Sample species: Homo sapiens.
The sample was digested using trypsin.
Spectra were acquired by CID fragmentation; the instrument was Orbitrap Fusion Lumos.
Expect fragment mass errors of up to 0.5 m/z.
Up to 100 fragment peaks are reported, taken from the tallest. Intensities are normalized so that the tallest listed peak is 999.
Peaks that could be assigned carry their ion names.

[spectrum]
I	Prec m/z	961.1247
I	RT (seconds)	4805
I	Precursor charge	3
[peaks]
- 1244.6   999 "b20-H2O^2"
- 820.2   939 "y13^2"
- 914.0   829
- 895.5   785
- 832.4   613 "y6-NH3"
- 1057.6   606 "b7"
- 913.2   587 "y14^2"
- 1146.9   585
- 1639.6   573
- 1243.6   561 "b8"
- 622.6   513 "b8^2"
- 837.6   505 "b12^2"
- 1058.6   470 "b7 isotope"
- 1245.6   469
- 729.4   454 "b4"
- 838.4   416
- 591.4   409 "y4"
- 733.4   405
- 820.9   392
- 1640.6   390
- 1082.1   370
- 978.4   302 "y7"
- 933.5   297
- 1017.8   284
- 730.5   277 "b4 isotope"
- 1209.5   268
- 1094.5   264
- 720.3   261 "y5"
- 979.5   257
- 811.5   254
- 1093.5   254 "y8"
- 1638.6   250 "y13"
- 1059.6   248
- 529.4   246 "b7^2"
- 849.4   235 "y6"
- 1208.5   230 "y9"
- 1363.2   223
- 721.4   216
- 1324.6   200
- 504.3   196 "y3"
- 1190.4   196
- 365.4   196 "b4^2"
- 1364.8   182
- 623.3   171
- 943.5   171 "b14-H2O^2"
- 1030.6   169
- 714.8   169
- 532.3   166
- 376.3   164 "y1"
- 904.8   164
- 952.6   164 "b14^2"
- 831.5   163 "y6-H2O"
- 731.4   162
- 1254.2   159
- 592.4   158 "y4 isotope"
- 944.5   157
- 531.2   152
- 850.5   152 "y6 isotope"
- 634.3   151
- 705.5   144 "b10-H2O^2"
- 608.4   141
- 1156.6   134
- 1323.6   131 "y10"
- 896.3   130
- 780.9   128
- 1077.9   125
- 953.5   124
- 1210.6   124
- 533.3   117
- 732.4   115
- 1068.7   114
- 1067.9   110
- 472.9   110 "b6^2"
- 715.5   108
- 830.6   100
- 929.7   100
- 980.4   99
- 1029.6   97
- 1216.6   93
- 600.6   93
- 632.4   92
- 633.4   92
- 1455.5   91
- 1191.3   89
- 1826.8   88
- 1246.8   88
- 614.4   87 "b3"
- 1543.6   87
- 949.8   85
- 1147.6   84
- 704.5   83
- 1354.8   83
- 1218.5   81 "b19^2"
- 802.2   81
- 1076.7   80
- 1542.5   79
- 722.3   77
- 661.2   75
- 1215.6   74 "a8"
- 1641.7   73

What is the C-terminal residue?
It is lysine (K).

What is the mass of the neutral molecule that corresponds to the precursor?
2880.352 Da. Working: subtract the proton mass 1.00728 from the m/z, then multiply by 3.

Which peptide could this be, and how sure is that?
(+229.16)-RVEDQSIWPSMDDDEEESGAK(+229.16)
Estimated confidence: high